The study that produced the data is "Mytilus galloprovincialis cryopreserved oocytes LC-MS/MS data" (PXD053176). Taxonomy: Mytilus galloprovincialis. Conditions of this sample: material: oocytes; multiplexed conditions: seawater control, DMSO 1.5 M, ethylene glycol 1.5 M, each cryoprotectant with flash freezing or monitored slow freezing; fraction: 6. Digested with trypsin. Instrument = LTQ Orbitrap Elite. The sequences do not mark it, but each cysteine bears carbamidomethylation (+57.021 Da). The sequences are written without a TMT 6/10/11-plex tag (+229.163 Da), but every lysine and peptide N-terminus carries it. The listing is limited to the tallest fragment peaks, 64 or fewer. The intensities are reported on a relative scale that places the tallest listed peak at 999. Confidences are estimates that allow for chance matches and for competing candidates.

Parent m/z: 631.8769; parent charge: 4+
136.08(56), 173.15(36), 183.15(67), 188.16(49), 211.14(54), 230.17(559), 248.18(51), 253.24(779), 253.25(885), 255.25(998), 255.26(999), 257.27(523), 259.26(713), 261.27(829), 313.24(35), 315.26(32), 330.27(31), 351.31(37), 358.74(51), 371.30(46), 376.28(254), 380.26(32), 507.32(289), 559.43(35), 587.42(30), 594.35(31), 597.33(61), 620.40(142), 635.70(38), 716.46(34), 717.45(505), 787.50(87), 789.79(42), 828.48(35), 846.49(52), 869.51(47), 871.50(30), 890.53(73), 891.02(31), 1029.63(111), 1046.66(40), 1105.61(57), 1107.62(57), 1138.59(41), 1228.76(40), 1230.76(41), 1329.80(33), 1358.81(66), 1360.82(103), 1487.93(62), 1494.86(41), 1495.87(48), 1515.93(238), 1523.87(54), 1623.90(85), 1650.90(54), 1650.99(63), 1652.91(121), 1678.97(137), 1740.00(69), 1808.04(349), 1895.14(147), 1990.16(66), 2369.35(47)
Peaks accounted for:
376.28 y1 +K
507.32 y2 +M
620.40 y3 +L
717.45 y4 +P
846.49 y5 +E
1138.59 y7 +EY
1495.87 y8 +K
869.51 y10^2 +LE
587.42 b1 +K
716.46 b2 +E
358.74 b2^2
787.50 b3 +A
1029.63 b5 +LE
1515.93 b7 +KE
1678.97 b8 +Y
1808.04 b9 +E
635.70 b10^3 +P
828.48 y5-18
559.43 a1
1487.93 a7
1650.99 a8
136.08 immonium Y
230.17 whole tag
Top hit: KEALEKEYEPLMK
Est. probability: 99%
Alternatives: none
Modifications: only the fixed ones; Calculated mass: 2523.4794 Da; Precursor mass error: -0.3 ppm; Share of listed intensity explained: 30%; Cleavages seen: 11 of 12; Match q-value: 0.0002; Neutral mass: 2523.478 Da